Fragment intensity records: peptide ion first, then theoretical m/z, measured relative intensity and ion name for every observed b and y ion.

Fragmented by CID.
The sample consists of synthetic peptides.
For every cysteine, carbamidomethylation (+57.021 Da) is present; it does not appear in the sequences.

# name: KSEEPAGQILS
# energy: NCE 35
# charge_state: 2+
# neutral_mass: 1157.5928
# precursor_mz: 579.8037
219.1339|0.05 [y2]
332.2180|0.01 [y3]
345.1768|0.01 [b3]
414.1983|0.01 [b8^2]
460.2766|0.01 [y4]
470.7404|0.19 [b9^2]
474.2195|0.17 [b4]
517.2980|0.04 [y5]
527.2824|1.00 [b10^2]
571.2722|0.09 [b5]
642.3093|0.04 [b6]
685.3879|0.13 [y7]
699.3308|0.04 [b7]
814.4305|0.01 [y8]
827.3893|0.11 [b8]
940.4734|0.33 [b9]
1053.5575|0.01 [b10]
$$$$

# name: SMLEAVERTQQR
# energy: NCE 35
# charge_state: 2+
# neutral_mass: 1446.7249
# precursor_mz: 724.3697
219.0798|0.09 [b2]
303.1775|0.06 [y2]
332.1638|0.08 [b3]
409.2174|0.02 [y6^2]
431.2361|0.08 [y3]
458.7315|0.04 [b8^2]
461.2065|0.07 [b4]
494.2701|1.00 [y8^2]
532.2435|0.53 [b5]
558.7914|0.06 [y9^2]
573.2846|0.02 [b10^2]
615.3335|0.19 [y10^2]
631.3120|0.10 [b6]
637.3139|0.04 [b11^2]
680.8537|0.04 [y11^2]
688.3849|0.38 [y5]
760.3546|0.08 [b7]
817.4275|0.03 [y6]
916.4557|0.21 [b8]
987.5330|0.04 [y8]
1017.5034|0.09 [b9]
1116.5756|0.04 [y9]
1145.5619|0.19 [b10]
1229.6597|0.05 [y10]
1273.6205|0.38 [b11]
$$$$

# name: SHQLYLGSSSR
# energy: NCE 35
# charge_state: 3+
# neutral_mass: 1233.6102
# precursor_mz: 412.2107
247.1219|0.06 [y5^2]
303.6639|0.12 [y6^2]
315.1557|0.19 [b5^2]
349.1830|0.12 [y3]
371.6978|0.69 [b6^2]
400.2085|1.00 [b7^2]
436.2150|0.12 [y4]
443.7245|0.06 [b8^2]
466.2408|0.06 [b4]
493.2365|0.50 [y5]
629.3042|0.25 [b5]
742.3882|0.12 [b6]
$$$$

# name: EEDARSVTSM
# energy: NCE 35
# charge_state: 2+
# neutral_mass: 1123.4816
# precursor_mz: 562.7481
237.0903|1.00 [y2]
259.0925|0.10 [b2]
301.1324|0.02 [b5^2]
338.1380|0.76 [y3]
374.1194|0.04 [b3]
376.1920|0.07 [y7^2]
394.1827|0.01 [b7^2]
433.7055|0.58 [y8^2]
437.2065|0.06 [y4]
445.1565|0.04 [b4]
488.2225|0.30 [b9^2]
498.2267|0.03 [y9^2]
524.2385|0.30 [y5]
601.2576|0.11 [b5]
680.3396|0.23 [y6]
688.2897|0.06 [b6]
751.3767|0.26 [y7]
787.3581|0.60 [b7]
866.4036|0.33 [y8]
888.4058|0.63 [b8]
975.4378|0.20 [b9]
995.4462|0.04 [y9]
$$$$

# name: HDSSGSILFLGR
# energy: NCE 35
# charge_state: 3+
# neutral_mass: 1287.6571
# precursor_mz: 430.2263
175.1190|0.03 [y1]
232.1404|0.30 [y2]
246.6501|0.10 [y4^2]
286.1090|0.02 [b6^2]
303.1921|0.30 [y5^2]
342.6510|0.24 [b7^2]
345.2245|0.29 [y3]
359.7342|0.05 [y6^2]
399.1931|0.96 [b8^2]
403.2502|0.04 [y7^2]
472.7273|0.48 [b9^2]
492.2929|1.00 [y4]
529.2693|0.53 [b10^2]
557.7800|0.10 [b11^2]
571.2107|0.12 [b6]
605.3770|0.32 [y5]
684.2947|0.42 [b7]
797.3788|0.08 [b8]
944.4472|0.02 [b9]
$$$$

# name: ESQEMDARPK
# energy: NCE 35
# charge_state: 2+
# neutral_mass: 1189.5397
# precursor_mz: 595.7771
244.1656|0.05 [y2]
400.2667|0.02 [y3]
471.3038|0.22 [y4]
474.1831|0.02 [b4]
487.7398|0.04 [y8^2]
531.2559|0.11 [y9^2]
586.3307|1.00 [y5]
717.3712|0.12 [y6]
720.2505|0.05 [b6]
846.4138|0.11 [y7]
947.3887|0.10 [b8]
$$$$